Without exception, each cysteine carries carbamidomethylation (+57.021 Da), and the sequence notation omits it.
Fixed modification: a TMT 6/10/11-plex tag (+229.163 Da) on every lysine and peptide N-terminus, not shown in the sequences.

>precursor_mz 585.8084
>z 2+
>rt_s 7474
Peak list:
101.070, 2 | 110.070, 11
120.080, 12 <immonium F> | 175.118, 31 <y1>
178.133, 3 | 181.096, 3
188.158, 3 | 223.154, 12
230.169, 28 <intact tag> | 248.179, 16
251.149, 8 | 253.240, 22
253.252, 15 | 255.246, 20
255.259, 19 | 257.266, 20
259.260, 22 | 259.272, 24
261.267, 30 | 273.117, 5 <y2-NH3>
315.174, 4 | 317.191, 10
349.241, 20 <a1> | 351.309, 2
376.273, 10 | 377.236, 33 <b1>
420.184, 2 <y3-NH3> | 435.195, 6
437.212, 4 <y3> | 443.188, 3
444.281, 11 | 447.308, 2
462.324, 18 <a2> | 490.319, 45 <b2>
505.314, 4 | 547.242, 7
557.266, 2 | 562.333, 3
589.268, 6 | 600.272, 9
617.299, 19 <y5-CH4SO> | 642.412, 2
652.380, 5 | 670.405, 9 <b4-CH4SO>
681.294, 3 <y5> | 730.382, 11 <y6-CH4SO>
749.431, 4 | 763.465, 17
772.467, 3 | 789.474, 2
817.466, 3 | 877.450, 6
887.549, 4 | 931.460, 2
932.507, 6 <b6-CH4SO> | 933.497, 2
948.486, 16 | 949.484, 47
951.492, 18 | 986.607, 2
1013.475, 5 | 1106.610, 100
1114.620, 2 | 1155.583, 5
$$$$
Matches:
1) FIPM(ox)FDR 0.90
Modified residues: oxidation on M4 | Error: -7.1 ppm | Intensity explained: 31% | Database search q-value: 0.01 | Source protein: 10 kDa heat shock protein, mitochondrial (MGAL_10B046844, A0A8B6GRZ3) | Residues: 8-14 | Protein's organism: Mytilus galloprovincialis | Observed mass: 1169.602 Da | Residues whose order the peaks leave open: P3-M4, F5-D6

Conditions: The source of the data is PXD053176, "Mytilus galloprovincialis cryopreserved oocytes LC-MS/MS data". The origin of the sample is Mytilus galloprovincialis. Protease for the digest: trypsin. These spectra were measured on LTQ Orbitrap Elite.